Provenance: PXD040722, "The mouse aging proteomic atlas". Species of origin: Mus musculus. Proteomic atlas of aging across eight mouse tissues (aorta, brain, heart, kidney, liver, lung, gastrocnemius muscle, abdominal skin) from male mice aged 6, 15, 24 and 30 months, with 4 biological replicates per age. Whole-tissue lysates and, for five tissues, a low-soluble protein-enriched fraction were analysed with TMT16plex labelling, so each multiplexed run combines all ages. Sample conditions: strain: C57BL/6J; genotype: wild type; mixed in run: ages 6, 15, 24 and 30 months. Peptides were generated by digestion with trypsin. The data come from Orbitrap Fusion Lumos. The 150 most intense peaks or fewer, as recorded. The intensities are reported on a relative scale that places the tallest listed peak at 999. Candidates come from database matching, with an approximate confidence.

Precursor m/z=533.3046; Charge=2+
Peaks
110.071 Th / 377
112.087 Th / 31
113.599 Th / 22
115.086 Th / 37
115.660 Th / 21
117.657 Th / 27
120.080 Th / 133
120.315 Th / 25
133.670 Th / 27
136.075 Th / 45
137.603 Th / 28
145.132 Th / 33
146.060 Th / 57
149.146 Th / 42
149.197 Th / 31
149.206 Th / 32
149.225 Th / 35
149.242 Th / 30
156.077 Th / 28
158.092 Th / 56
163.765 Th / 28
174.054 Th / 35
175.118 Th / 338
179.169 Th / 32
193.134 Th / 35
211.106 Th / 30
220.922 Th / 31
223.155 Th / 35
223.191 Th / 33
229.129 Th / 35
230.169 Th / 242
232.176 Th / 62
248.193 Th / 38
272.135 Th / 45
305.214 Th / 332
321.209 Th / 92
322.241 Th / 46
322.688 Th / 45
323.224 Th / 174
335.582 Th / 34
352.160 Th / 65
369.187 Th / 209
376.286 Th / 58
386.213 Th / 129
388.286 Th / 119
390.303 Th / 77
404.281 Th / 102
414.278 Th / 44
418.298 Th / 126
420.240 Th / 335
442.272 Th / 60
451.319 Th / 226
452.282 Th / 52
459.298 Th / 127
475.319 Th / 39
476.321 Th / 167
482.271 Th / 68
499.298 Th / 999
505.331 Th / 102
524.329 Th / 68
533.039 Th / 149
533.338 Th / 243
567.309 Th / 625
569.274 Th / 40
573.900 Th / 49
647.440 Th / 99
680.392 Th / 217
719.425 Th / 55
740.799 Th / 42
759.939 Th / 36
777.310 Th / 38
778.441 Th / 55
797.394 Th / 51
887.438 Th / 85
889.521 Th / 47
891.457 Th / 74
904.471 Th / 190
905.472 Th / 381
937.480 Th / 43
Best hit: (tmtpro)-DFLPGGR, probability 0.60
Precursor neutral mass: 1064.595 Da
Peak identities: {"112.087": "imm(R-NH3)", "120.080": "imm(F)", "158.092": "y1-NH3", "175.118": "y1", "272.135": "y3-NH3", "305.214": "intact tag", "369.187": "y4-NH3", "386.213": "y4", "420.240": "b1", "482.271": "y5-NH3", "499.298": "y5", "567.309": "b2", "680.392": "b3"}